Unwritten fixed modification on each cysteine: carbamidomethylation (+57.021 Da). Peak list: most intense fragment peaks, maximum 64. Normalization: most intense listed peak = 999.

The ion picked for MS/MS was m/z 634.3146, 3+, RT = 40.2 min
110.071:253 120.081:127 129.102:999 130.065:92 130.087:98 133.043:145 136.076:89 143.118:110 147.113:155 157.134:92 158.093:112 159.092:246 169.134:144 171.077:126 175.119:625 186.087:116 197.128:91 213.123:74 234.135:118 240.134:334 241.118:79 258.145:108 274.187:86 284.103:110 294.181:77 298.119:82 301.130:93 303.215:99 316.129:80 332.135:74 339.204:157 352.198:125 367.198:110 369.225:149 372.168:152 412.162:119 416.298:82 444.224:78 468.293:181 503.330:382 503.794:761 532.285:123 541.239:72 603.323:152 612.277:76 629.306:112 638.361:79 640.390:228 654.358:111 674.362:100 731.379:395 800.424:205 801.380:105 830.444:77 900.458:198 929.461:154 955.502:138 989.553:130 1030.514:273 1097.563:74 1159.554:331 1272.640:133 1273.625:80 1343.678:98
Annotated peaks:
y1 +R	175.119
y2 +K	303.215
y3 +L	416.298
y4 +S	503.330
y5 +H	640.390
y6 +C	800.424
y7 +E	929.461
y8 +T	1030.514
y9 +E	1159.554
y10 +L	1272.640
y11 +A	1343.678
b2 +KE	258.145
b3 +W	444.224
b5 +NA	629.306
y1-NH3	158.093
b2-H2O	240.134
b2-NH3	241.118
b4-NH3	541.239
b5-NH3	612.277
WNA internal	372.168
immonium H	110.071
immonium C(cam)	133.043
immonium W	159.092
Peptide candidates: {"KEWNALETECHSLKR": "99%"}
Modified residues: only the fixed ones
Monoisotopic mass: 1899.9261 Da
Protein match: Sarcolemmal membrane-associated protein (SLMAP, Q14BN4)
Location: 664-678
Species: Homo sapiens
Precursor neutral mass: 1899.922 Da
Order not shown by the fragments: K1-E2

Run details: The sample is from Homo sapiens. Sample details: clinical group: histologically normal; time: adult; material: rectum; extract: basic reversed-phase peptide fractionation; method: basic reversed-phase fractionation, LTQ Orbitrap Elite; fraction: 02. Digested with trypsin. Fragmentation: HCD.